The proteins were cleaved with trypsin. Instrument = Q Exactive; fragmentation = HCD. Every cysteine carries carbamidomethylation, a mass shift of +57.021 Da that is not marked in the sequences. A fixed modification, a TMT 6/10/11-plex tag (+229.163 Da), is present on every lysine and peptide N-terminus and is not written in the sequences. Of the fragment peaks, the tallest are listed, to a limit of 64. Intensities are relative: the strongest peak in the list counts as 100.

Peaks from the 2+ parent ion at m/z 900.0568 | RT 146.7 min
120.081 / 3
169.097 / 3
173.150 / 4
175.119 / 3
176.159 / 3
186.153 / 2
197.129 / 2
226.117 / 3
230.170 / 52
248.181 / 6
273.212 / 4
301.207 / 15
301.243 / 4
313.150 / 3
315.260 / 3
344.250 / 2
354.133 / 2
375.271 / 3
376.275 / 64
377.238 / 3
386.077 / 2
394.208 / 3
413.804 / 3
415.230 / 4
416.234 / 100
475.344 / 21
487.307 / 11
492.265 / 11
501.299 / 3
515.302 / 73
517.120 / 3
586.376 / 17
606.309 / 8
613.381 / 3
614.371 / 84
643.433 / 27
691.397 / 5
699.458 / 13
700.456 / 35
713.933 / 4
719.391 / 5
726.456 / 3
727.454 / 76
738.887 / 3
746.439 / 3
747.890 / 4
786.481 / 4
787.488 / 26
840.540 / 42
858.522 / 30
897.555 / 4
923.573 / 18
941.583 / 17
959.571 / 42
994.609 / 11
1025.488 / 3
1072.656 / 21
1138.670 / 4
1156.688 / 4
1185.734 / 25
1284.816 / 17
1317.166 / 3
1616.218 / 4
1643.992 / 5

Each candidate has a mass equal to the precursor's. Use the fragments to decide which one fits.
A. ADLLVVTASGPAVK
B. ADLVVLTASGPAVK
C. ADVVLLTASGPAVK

It is C, ADVVLLTASGPAVK.

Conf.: firm
Labelled peaks:
169.097,internal-PA
226.117,internal-GPA
230.170,whole tag
273.212,a(1)+
301.207,b(1)+
313.150,internal-ASGP
376.275,y(1)+
416.234,b(2)+
475.344,y(2)+
487.307,a(3)+
515.302,b(3)+
586.376,a(4)+
614.371,b(4)+
643.433,y(4)+
699.458,a(5)+
700.456,y(5)+
727.454,b(5)+
787.488,y(6)+
840.540,b(6)+
858.522,y(7)+
923.573,b(7)-H2O+
941.583,b(7)+
959.571,y(8)+
994.609,b(8)-H2O+
1072.656,y(9)+
1138.670,b(10)-H2O+
1185.734,y(10)+
1284.816,y(11)+